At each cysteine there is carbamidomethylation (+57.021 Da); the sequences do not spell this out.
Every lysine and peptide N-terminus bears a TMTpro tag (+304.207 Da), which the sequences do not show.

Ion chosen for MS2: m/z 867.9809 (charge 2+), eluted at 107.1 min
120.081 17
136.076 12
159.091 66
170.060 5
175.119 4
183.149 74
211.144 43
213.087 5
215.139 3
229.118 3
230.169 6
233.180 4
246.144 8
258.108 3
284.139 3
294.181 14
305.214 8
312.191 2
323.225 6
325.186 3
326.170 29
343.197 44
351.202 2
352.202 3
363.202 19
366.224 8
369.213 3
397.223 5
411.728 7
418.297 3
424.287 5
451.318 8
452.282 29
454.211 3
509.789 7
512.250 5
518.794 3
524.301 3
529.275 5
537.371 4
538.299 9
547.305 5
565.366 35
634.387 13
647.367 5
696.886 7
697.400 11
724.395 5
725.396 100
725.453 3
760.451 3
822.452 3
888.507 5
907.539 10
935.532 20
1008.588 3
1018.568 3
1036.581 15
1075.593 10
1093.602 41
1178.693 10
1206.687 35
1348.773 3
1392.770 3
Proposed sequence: FICPLTGLWPIN (confidence 0.99)
Modifications: only the fixed ones
Formula: C77[13C]7H128N16[15N]2O19S
Cleavages seen: 10 of 11
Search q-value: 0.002
Source protein: Beta-2-glycoprotein 1 (APOH, P02749)
Position in protein: 64-75
Measured neutral mass: 1733.947 Da
Termini: one end was not made by the enzyme
Residues the ladder does not order: I11-N12
Annotation:
- b3, 725.396
- PL-CO internal, 183.149
- imm W, 159.091
- y3, 343.197
- PL internal, 211.144
- b7, 1093.602
- b2, 565.366
- b8, 1206.687
- b1, 452.282
- y3-NH3, 326.170
- b5, 935.532
- imm F, 120.081
- b6, 1036.581
- PLT-H2O internal, 294.181
- a3, 697.400
- a8, 1178.693
- a5, 907.539
- b7-H2O, 1075.593
- tag ion, 305.214
- y2, 246.144
- a1, 424.287
- y4, 529.275
- LWP internal, 397.223
- y4-NH3, 512.250
- a2, 537.371
- WP internal, 284.139
- y3-H2O, 325.186
- b4, 822.452
- y2-NH3, 229.118
- a6, 1008.588
- b6-H2O, 1018.568
- b9, 1392.770
- LT internal, 215.139
- PLTG internal, 369.213
- PLT internal, 312.191

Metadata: The origin of the sample is Homo sapiens. Protein digestion was performed with trypsin. Fragmentation: HCD; instrument: Orbitrap Exploris 480.